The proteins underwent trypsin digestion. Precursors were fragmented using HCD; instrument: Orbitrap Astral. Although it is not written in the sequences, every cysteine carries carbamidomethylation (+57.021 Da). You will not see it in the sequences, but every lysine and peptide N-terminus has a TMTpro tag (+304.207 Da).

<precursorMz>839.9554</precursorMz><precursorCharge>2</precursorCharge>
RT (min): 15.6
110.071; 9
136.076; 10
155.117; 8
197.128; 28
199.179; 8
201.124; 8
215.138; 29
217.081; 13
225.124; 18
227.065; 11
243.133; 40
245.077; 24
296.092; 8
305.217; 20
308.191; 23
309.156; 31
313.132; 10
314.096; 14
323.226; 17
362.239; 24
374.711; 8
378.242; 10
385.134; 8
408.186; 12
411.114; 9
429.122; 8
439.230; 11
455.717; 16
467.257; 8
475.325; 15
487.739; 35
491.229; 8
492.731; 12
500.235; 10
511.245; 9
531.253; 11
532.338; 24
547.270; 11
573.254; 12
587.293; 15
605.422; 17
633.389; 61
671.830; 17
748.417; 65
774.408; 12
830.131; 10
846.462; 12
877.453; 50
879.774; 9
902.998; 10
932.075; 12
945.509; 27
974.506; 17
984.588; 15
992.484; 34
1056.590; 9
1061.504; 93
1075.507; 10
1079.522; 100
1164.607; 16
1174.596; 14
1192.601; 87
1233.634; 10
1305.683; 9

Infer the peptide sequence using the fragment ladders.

The 2+ precursor at m/z 839.9554 corresponds to a neutral mass of 1677.896 Da.

b series, read from the N-terminus, beginning at a proton (1.007):
b1 362.239: +361.232 = G with the terminal +304.21
b2 475.325: +113.086 = L/I
b3 532.338: +57.013 = G
b4 633.389: +101.051 = T
b5 748.417: +115.028 = D
b6 877.453: +129.036 = E
b7 992.484: +115.031 = D
b8 1079.522: +87.038 = S
b9 1192.601: +113.079 = L/I
b10 1305.683: +113.082 = L/I
Taking water and the last b ion from MH+ leaves 355.21 = a gap (residues unknown)

These singly charged ions give only part of the sequence: GLGTDEDSLL[355.21 Da]. Mass does not tell L from I, so L stands for either.

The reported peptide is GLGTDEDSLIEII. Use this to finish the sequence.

EII accounts for the 355.21 gap (calc. 355.211).
The peptide's calculated mass is 1677.900 Da.

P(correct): 98%
Annotation: 362.239 = b1, 475.325 = b2, 532.338 = b3, 633.389 = b4, 748.417 = b5, 877.453 = b6, 992.484 = b7, 1079.522 = b8, 1192.601 = b9, 1305.683 = b10, 1061.504 = b8-H2O, 1174.596 = b9-H2O, 1164.607 = a9, 201.124 = SL internal, 215.138 = IE-CO internal, 217.081 = TD internal, 225.124 = IE-H2O internal, 227.065 = DE-H2O internal, 243.133 = IE internal, 245.077 = DE internal, 305.217 = whole tag